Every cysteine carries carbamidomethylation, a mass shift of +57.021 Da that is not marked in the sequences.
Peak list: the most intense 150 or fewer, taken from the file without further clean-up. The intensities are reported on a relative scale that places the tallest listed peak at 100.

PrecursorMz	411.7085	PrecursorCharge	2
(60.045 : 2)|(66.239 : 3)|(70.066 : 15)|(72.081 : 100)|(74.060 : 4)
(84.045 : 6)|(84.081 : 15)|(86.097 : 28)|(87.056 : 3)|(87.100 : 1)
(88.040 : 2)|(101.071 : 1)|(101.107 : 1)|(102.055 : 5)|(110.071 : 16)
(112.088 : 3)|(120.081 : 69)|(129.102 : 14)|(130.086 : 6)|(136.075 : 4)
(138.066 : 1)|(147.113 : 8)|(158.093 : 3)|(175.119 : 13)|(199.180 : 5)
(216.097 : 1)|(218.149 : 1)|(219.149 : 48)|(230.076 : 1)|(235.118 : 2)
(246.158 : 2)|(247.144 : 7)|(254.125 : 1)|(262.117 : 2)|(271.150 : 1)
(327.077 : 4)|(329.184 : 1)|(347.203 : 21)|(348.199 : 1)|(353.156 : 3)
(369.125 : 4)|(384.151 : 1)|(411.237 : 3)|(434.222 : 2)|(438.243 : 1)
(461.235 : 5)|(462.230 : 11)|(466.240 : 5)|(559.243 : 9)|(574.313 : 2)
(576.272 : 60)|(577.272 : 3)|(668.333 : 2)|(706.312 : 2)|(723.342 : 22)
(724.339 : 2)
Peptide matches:
* VFNDTAR [99%]
Matched intensity: 67% | Backbone bonds with an ion: 6 of 6 | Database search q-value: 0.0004 | Protein match: Ribonucleoside-diphosphate reductase (PBANKA_0611600, A0A509AGN9) | Protein positions: 317-323 | Taxon: Plasmodium berghei | Residues whose order the peaks leave open: none
Peaks accounted for: {"72.081": "imm V", "74.060": "imm T", "87.056": "imm N", "88.040": "imm D", "112.088": "imm R-NH3", "120.081": "imm F", "158.093": "y1-NH3", "175.119": "y1", "219.149": "a2", "230.076": "internal ND", "246.158": "y2", "247.144": "b2", "262.117": "internal FN", "347.203": "y3", "462.230": "y4", "576.272": "y5", "577.272": "y5 13C", "706.312": "y6-NH3", "723.342": "y6", "724.339": "y6 13C"}
Further peaks fit a co-eluting peptide: HTNLVPHGTEK (3+, m/z 411.55): y1 147.113, b3 353.156, y4 434.222, b4 466.240, y6 668.333

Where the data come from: Digested with trypsin. These spectra were measured on Q Exactive Plus.